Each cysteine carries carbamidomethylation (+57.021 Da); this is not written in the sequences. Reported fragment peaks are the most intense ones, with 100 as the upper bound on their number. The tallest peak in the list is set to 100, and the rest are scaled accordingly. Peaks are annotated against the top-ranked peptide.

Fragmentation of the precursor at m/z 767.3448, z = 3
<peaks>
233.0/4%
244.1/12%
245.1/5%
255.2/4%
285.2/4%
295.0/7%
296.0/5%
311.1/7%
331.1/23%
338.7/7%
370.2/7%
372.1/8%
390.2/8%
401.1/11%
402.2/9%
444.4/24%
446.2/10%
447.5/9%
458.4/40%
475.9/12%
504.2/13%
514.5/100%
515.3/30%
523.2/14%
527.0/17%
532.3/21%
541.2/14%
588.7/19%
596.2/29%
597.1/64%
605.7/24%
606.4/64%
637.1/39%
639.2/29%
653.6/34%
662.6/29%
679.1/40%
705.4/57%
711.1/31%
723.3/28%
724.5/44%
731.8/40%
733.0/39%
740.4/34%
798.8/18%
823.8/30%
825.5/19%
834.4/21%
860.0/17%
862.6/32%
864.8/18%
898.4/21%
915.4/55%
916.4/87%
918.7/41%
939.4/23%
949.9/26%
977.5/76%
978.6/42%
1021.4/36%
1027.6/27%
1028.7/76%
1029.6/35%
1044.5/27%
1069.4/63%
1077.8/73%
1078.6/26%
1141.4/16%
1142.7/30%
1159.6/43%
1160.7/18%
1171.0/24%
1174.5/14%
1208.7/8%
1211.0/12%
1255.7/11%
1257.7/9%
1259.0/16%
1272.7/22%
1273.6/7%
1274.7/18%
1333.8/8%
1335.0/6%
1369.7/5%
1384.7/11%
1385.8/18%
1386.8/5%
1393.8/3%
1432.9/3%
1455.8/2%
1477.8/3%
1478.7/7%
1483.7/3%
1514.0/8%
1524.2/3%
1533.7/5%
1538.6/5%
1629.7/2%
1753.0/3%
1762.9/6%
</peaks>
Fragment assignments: y2 at 244.1; y3 at 331.1; y4 at 446.2; y5 at 606.4; y7 at 916.4; y8 at 1044.5; y9 at 1159.6; y10 at 1272.7; y10++ at 637.1; y11 at 1385.8; y13++ at 798.8; b6 at 705.4; b8 at 915.4; b9 at 1028.7; b9++ at 514.5; b12 at 1384.7; b18++ at 1077.8; b8-NH3 or y7-H2O at 898.4; b9 13C at 1029.6; y9 13C at 1160.7; y10 13C at 1273.6; y11 13C at 1386.8
Suggested sequence: M[+15.9949]DNVDNPIIIDQFYCDSPK - firm
Modifications: oxidation on M1
Theoretical neutral mass: 2299.0137 Da
Precursor mass error: -0.5 ppm
Explained intensity: 36%
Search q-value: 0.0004
Precursor neutral mass: 2299.013 Da

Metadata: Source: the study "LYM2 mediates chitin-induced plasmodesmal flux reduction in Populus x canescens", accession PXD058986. Species sampled: Populus tremula x Populus alba. The peptides result from digestion with trypsin. Note that the instrument was LTQ Orbitrap Velos. Fragments were measured at unit resolution, so match them within 0.5 m/z.